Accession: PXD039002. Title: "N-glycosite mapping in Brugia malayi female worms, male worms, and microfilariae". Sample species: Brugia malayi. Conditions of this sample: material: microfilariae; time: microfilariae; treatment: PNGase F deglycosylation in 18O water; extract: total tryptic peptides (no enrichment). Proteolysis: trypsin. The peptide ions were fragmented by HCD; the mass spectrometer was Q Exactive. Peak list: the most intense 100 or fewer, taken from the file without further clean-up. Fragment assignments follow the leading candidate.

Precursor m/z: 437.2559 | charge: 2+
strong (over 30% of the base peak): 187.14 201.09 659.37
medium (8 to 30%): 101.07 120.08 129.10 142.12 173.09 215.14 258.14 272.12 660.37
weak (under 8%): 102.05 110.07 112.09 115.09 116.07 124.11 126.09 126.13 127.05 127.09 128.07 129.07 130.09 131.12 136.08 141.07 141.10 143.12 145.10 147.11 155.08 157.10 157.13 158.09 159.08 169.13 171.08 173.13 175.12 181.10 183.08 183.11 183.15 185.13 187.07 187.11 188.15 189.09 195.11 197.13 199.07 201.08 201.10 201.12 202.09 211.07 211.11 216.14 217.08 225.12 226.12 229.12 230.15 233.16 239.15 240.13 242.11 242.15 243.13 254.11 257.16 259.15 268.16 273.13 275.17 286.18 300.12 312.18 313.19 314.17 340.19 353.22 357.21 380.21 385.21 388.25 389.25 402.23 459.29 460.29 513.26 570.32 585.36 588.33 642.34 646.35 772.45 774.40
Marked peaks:
- 147.11: y1
- 275.17: y2
- 388.25: y3
- 459.29: y4
- 230.15: y4^2
- 588.33: y5
- 659.37: y6
- 772.45: y7
- 215.14: b2
- 286.18: b3
- 129.10: y1-H2O
- 130.09: y1-NH3
- 257.16: y2-H2O
- 258.14: y2-NH3
- 570.32: y5-H2O
- 642.34: y6-NH3
- 197.13: b2-H2O
- 268.16: b3-H2O
- 187.14: a2
- 157.13: int(IA-CO)
- 173.09: int(AE-CO)
- 183.08: int(AE-H2O)
- 185.13: int(IA)
- 201.09: int(AE)
- 242.15: int(LQ)
- 254.11: int(AEA-H2O)
- 272.12: int(AEA)
- 313.19: int(ALQ)
- 314.17: int(IAE)
- 385.21: int(IAEA)
- 101.07: imm. Q
- 102.05: imm. E
- 188.15: a2 13C
- 202.09: int(AE) 13C
- 216.14: b2 13C
- 259.15: y2-NH3 13C
- 273.13: int(AEA) 13C
- 460.29: y4 13C
- 660.37: y6 13C
Match: TIAEALQK, 99%
PTMs: none; Chemical formula: C38H68N10O13; Calculated mass: 872.4967 Da; Intensity explained: 72%; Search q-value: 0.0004; Observed mass: 872.497 Da